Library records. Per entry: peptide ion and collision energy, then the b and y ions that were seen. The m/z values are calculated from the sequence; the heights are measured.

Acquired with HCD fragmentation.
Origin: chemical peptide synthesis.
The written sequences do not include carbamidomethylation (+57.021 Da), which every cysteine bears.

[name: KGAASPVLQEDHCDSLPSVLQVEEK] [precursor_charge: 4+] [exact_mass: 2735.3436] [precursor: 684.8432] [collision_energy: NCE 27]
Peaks
[110.071, 5] "Imm-H"
[147.113, 25] "y1"
[256.645, 21] "b6^2"
[276.155, 63] "y2"
[306.179, 9] "b7^2"
[316.666, 10] "y5^2"
[328.198, 14] "b4"
[362.721, 20] "b8^2"
[373.208, 48] "y6^2"
[405.198, 50] "y3"
[415.230, 31] "b5"
[422.742, 13] "y7^2"
[426.751, 10] "b9^2"
[491.272, 7] "b10^2"
[503.565, 9] "b14^3"
[504.266, 125] "y4"
[512.283, 9] "b6"
[514.785, 1000] "y9^2"
[532.575, 44] "b15^3"
[571.327, 10] "y10^2"
[611.351, 110] "b7"
[617.315, 19] "b12^2"
[631.632, 9] "b18^3"
[632.325, 217] "y5"
[697.330, 32] "b13^2"
[702.349, 5] "b20^3"
[724.435, 37] "b8"
[745.409, 394] "y6"
[754.844, 135] "b14^2"
[778.058, 6] "b22^3"
[798.360, 712] "b15^2"
[844.477, 127] "y7"
[852.494, 7] "b9"
[854.902, 879] "b16^2"
[878.415, 6] "y15^2"
[931.509, 196] "y8"
[946.944, 103] "b18^2"
[981.536, 7] "b10"
[996.478, 86] "b19^2"
[1028.562, 341] "y9"
[1053.020, 20] "b20^2"
[1063.507, 5] "y18^2"
[1096.563, 16] "b11"
[1117.050, 8] "b21^2"
[1233.622, 8] "b12"

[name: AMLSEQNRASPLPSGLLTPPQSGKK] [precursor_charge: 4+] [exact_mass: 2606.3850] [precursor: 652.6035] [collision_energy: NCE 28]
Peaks
[147.113, 50] "y1"
[203.085, 863] "b2"
[316.169, 169] "b3"
[332.229, 11] "y3"
[371.216, 440] "y7^2"
[403.201, 47] "b4"
[419.261, 17] "y4"
[421.740, 165] "y8^2"
[437.254, 40] "y13^3"
[501.245, 22] "b9^2"
[507.300, 19] "y15^3"
[544.761, 44] "b10^2"
[563.335, 42] "y11^2"
[593.288, 18] "b11^2"
[644.373, 163] "y6"
[649.830, 52] "b12^2"
[650.037, 16] "y19^3"
[655.377, 650] "y13^2"
[692.724, 45] "y20^3"
[735.738, 77] "y21^3"
[741.425, 1000] "y7"
[760.446, 164] "y15^2"
[764.748, 639] "y22^3"
[770.383, 84] "b15^2"
[802.443, 833] "y23^3"
[826.925, 75] "b16^2"
[839.480, 19] "y17^2"
[842.473, 481] "y8"
[846.123, 48] "y24^3"
[883.467, 24] "b17^2"
[955.557, 178] "y9"
[1068.641, 24] "y10"
[1088.515, 41] "b10"
[1125.663, 30] "y11"
[1212.695, 35] "y12"
[1298.652, 47] "b12"
[1309.747, 89] "y13"

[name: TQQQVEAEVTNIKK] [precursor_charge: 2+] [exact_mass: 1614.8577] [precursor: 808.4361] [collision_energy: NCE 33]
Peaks
[147.113, 125] "y1"
[230.114, 1000] "b2"
[275.208, 296] "y2"
[358.172, 402] "b3"
[388.292, 100] "y3"
[451.769, 10] "y8^2"
[486.231, 327] "b4"
[502.335, 173] "y4"
[516.290, 13] "y9^2"
[565.824, 33] "y10^2"
[585.299, 138] "b5"
[603.382, 356] "y5"
[629.854, 15] "y11^2"
[693.883, 98] "y12^2"
[702.451, 238] "y6"
[714.342, 40] "b6"
[757.912, 20] "y13^2"
[785.379, 27] "b7"
[831.493, 260] "y7"
[902.531, 493] "y8"
[914.421, 40] "b8"
[1031.573, 882] "y9"
[1130.642, 609] "y10"
[1258.700, 290] "y11"
[1341.664, 11] "b12"
[1386.759, 254] "y12"

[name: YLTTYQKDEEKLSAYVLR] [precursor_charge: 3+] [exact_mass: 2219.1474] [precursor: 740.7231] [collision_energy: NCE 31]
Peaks
[175.119, 189] "y1"
[277.155, 503] "b2"
[288.203, 57] "y2"
[378.202, 110] "b3"
[387.271, 94] "y3"
[475.295, 86] "y8^2"
[479.250, 18] "b4"
[539.816, 29] "y9^2"
[550.335, 199] "y4"
[604.338, 55] "y10^2"
[621.372, 255] "y5"
[636.293, 27] "b10^2"
[661.851, 68] "y11^2"
[700.341, 29] "b11^2"
[708.404, 1000] "y6"
[725.899, 230] "y12^2"
[756.883, 57] "b12^2"
[770.372, 18] "b6"
[789.928, 142] "y13^2"
[821.488, 638] "y7"
[871.460, 388] "y14^2"
[898.467, 11] "b7"
[921.983, 393] "y15^2"
[949.583, 153] "y8"
[972.507, 977] "y16^2"
[1013.494, 46] "b8"
[1029.049, 85] "y17^2"
[1078.625, 109] "y9"
[1142.536, 44] "b9"
[1207.668, 105] "y10"
[1271.579, 71] "b10"
[1322.695, 182] "y11"
[1399.674, 17] "b11"
[1450.790, 107] "y12"
[1578.849, 22] "y13"

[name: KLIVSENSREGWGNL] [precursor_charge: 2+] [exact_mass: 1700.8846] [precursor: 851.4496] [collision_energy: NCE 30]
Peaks
[132.102, 26] "y1"
[242.186, 359] "b2"
[246.145, 50] "y2"
[303.166, 34] "y3"
[355.270, 572] "b3"
[454.339, 472] "b4"
[489.246, 28] "y4"
[541.371, 84] "b5"
[546.267, 26] "y5"
[607.330, 36] "b11^2"
[670.413, 74] "b6"
[674.318, 25] "y12^2"
[675.310, 24] "y6"
[700.370, 161] "b12^2"
[728.881, 128] "b13^2"
[784.456, 38] "b7"
[785.902, 351] "b14^2"
[787.402, 38] "y14^2"
[831.411, 61] "y7"
[871.488, 26] "b8"
[918.443, 129] "y8"
[1027.589, 49] "b9"
[1032.486, 276] "y9"
[1156.632, 50] "b10"
[1161.528, 257] "y10"
[1213.654, 41] "b11"
[1248.560, 1000] "y11"
[1347.629, 629] "y12"
[1460.713, 309] "y13"
[1573.797, 63] "y14"

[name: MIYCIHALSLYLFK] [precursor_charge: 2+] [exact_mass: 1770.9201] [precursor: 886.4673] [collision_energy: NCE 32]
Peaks
[147.113, 435] "y1"
[245.132, 545] "b2"
[294.181, 838] "y2"
[407.265, 324] "y3"
[408.195, 285] "b3"
[545.265, 58] "b9^2"
[546.316, 262] "y9^2"
[568.226, 268] "b4"
[570.329, 228] "y4"
[601.807, 33] "b10^2"
[602.858, 58] "y10^2"
[681.310, 65] "b5"
[682.873, 211] "y11^2"
[764.405, 611] "y12^2"
[770.445, 325] "y6"
[818.369, 299] "b6"
[820.947, 113] "y13^2"
[883.529, 349] "y7"
[889.406, 384] "b7"
[954.566, 578] "y8"
[1002.490, 304] "b8"
[1089.522, 224] "b9"
[1091.625, 1000] "y9"
[1202.606, 225] "b10"
[1204.709, 256] "y10"
[1364.740, 213] "y11"
[1365.669, 344] "b11"
[1478.753, 90] "b12"
[1527.803, 131] "y12"

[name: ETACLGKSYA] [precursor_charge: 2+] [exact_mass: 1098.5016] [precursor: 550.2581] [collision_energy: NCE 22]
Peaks
[231.098, 193] "b2"
[253.118, 253] "y2"
[302.135, 64] "b3"
[340.150, 81] "y3"
[399.694, 165] "y7^2"
[424.203, 72] "b8^2"
[435.213, 157] "y8^2"
[462.165, 102] "b4"
[468.245, 75] "y4"
[485.737, 43] "y9^2"
[505.734, 132] "b9^2"
[525.267, 1000] "y5"
[575.249, 88] "b5"
[632.271, 30] "b6"
[638.351, 501] "y6"
[760.366, 39] "b7"
[798.381, 329] "y7"
[847.398, 357] "b8"
[869.419, 395] "y8"
[970.466, 21] "y9"
[1010.461, 69] "b9"

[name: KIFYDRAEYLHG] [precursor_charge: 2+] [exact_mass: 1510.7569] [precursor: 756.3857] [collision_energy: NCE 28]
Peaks
[213.098, 1000] "y2"
[242.186, 68] "b2"
[326.182, 112] "y3"
[489.246, 98] "y4"
[512.267, 19] "b8^2"
[593.798, 88] "b9^2"
[618.288, 17] "y5"
[635.796, 191] "y10^2"
[650.340, 186] "b10^2"
[667.345, 48] "b5"
[692.338, 186] "y11^2"
[718.870, 685] "b11^2"
[823.446, 27] "b6"
[845.426, 92] "y7"
[894.483, 17] "b7"
[960.453, 36] "y8"
[1023.526, 117] "b8"
[1123.517, 105] "y9"
[1186.589, 134] "b9"
[1270.585, 222] "y10"
[1299.673, 480] "b10"
[1383.669, 43] "y11"

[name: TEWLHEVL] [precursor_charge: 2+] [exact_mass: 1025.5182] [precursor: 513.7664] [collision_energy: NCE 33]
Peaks
[132.102, 605] "y1"
[231.098, 1000] "b2"
[231.170, 92] "y2"
[334.164, 85] "b5^2"
[360.213, 23] "y3"
[398.685, 163] "b6^2"
[417.177, 125] "b3"
[497.272, 701] "y4"
[530.261, 45] "b4"
[610.356, 185] "y5"
[667.320, 258] "b5"
[796.362, 422] "b6"
[895.431, 171] "b7"
[925.478, 70] "y7"

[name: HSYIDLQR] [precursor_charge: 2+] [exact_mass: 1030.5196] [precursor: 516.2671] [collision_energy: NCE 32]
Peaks
[175.119, 201] "y1"
[225.098, 696] "b2"
[303.178, 30] "y2"
[308.640, 2] "b5^2"
[365.182, 4] "b6^2"
[388.162, 83] "b3"
[416.262, 483] "y3"
[501.246, 37] "b4"
[531.289, 157] "y4"
[616.273, 111] "b5"
[644.373, 227] "y5"
[729.357, 24] "b6"
[807.436, 656] "y6"
[857.415, 14] "b7"
[894.468, 1000] "y7"

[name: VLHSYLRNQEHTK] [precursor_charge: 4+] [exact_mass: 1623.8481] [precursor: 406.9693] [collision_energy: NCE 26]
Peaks
[147.113, 55] "y1"
[213.160, 66] "b2"
[248.160, 74] "y2"
[350.219, 42] "b3"
[385.219, 40] "y3"
[425.886, 71] "y10^3"
[459.906, 66] "b11^3"
[471.573, 1000] "y11^3"
[509.267, 382] "y12^3"
[513.278, 76] "y8^2"
[556.304, 24] "b9^2"
[594.810, 88] "y9^2"
[638.326, 319] "y10^2"
[706.855, 30] "y11^2"

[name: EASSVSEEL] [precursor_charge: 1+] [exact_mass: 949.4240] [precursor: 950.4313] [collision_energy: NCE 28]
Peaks
[132.102, 126] "y1"
[201.087, 318] "b2"
[261.145, 584] "y2"
[288.119, 549] "b3"
[375.151, 741] "b4"
[390.187, 225] "y3"
[474.219, 1000] "b5"
[477.219, 663] "y4"
[561.251, 482] "b6"
[576.288, 365] "y5"
[663.320, 161] "y6"
[690.294, 559] "b7"
[750.352, 198] "y7"
[819.337, 617] "b8"

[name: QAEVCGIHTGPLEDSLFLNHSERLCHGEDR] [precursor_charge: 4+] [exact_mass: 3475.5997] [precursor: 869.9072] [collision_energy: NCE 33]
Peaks
[175.119, 883] "y1"
[200.103, 385] "b2"
[290.146, 295] "y2"
[329.146, 201] "b3"
[428.214, 115] "b4"
[476.210, 131] "y4"
[521.746, 138] "y8^2"
[590.609, 209] "y14^3"
[629.783, 208] "y10^2"
[657.315, 188] "y16^3"
[698.313, 301] "y11^2"
[740.357, 316] "b20^3"
[755.334, 667] "y12^2"
[811.876, 449] "y13^2"
[812.381, 462] "b22^3"
[861.407, 720] "y22^3"
[864.415, 250] "b23^3"
[885.410, 1000] "y14^2"
[907.093, 416] "y23^3"
[941.952, 238] "y15^2"
[985.469, 811] "y16^2"
[1017.138, 267] "y26^3"
[1042.982, 454] "y17^2"
[1093.175, 148] "y28^3"
[1107.503, 291] "y18^2"
[1164.045, 176] "y19^2"
[1212.572, 326] "y20^2"
[1241.082, 612] "y21^2"
[1291.606, 411] "y22^2"